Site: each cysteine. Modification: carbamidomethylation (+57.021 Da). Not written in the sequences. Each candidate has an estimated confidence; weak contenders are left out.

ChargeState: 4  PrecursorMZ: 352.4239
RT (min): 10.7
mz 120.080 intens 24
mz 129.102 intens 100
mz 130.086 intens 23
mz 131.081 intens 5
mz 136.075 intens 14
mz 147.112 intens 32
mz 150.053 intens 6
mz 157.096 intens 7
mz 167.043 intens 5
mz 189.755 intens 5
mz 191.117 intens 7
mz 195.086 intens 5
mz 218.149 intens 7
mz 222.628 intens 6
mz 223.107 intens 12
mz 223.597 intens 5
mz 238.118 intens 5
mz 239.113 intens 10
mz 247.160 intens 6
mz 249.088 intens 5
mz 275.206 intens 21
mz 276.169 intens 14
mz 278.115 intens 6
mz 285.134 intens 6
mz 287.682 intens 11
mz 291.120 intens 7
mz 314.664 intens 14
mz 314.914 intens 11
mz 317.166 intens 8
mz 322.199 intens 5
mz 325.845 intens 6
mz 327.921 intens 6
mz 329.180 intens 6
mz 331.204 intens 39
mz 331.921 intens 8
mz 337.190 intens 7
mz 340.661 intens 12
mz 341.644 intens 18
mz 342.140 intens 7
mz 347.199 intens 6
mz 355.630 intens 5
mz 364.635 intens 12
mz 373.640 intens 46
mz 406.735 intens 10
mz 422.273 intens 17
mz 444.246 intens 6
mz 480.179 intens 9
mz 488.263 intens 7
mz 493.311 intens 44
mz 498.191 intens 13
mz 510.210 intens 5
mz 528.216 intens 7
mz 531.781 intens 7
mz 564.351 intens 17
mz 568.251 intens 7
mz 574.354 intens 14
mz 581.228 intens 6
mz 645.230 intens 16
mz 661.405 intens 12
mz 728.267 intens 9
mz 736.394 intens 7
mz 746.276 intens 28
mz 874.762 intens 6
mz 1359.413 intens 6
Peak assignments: 120.080: imm. F, 129.102: y1-H2O, 130.086: y1-NH3, 147.112: y1, 195.086: int GH, 239.113: int HT, 247.160: y4++, 249.088: b2, 275.206: y2, 276.169: int FK, 278.115: a3, 331.204: y6++, 364.635: b7-H2O++, 373.640: b7++, 422.273: y3, 493.311: y4, 564.351: y5, 661.405: y6, 728.267: b7-H2O, 746.276: b7
Hits:
1. TM(ox)GHTSDPAAFKK: 99%
Modified residues: oxidation on M2
Chemical formula: C60H95N17O20S
Theoretical neutral mass: 1405.6660 Da
Bonds covered: 7 of 12
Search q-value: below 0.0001
Protein match: Probable protein disulfide-isomerase A4 (C14B9.2, P34329)
Species: Caenorhabditis elegans
Measured neutral mass: 1405.666 Da
Residues whose order the peaks leave open: T1-M2, G3-D7

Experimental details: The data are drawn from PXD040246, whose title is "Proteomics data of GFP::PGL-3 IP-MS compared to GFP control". Source organism: Caenorhabditis elegans. Experimental condition: material: embryos; treatment: heat stress (26 °C); extract: GFP-Trap immunoprecipitation. The protease used was trypsin. For these measurements the instrument was Orbitrap Exploris 480 and fragmentation was done by HCD.